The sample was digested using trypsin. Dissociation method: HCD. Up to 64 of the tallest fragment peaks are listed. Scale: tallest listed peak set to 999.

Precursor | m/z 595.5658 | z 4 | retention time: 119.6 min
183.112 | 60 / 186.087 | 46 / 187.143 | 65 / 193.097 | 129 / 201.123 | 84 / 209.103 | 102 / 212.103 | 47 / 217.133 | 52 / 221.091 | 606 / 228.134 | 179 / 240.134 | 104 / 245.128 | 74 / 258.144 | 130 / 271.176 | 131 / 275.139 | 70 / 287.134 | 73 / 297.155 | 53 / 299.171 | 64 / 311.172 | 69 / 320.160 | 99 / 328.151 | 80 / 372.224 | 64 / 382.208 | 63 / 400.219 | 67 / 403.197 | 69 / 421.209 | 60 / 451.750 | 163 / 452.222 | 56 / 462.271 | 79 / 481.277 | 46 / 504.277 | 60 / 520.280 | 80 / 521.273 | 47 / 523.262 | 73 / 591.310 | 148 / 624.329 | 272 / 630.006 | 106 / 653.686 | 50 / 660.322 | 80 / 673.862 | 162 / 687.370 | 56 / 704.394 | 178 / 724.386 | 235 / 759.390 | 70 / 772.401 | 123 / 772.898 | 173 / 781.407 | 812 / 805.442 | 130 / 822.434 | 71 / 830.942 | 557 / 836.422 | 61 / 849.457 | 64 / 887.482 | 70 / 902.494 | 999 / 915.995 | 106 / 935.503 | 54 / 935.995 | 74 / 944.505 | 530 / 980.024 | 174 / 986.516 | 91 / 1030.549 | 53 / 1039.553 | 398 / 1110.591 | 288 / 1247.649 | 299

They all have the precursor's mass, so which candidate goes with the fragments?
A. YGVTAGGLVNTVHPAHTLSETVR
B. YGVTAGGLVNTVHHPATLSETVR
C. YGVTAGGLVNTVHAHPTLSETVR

Answer: C

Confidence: 99%
Fragment ions: 504.277 is y4, 591.310 is y5, 704.394 is y6, 805.442 is y7, 902.494 is y8, 451.750 is y8(2+), 1039.553 is y9, 520.280 is y9(2+), 1110.591 is y10, 1247.649 is y11, 624.329 is y11(2+), 673.862 is y12(2+), 724.386 is y13(2+), 781.407 is y14(2+), 521.273 is y14(3+), 830.942 is y15(2+), 887.482 is y16(2+), 915.995 is y17(2+), 944.505 is y18(2+), 630.006 is y18(3+), 980.024 is y19(2+), 653.686 is y19(3+), 1030.549 is y20(2+), 687.370 is y20(3+), 221.091 is b2, 320.160 is b3, 421.209 is b4, 772.401 is y14-H2O(2+), 772.898 is y14-NH3(2+), 822.434 is y15-NH3(2+), 935.503 is y18-H2O(2+), 935.995 is y18-NH3(2+), 403.197 is b4-H2O, 193.097 is a2, 183.112 is internal VT-H2O, 186.087 is internal AGG, 201.123 is internal VT, 209.103 is internal HA, 228.134 is internal GGL, 240.134 is internal GVT-H2O, 258.144 is internal GVT, 287.134 is internal TAGG, 299.171 is internal AGGL, 452.222 is internal NTVH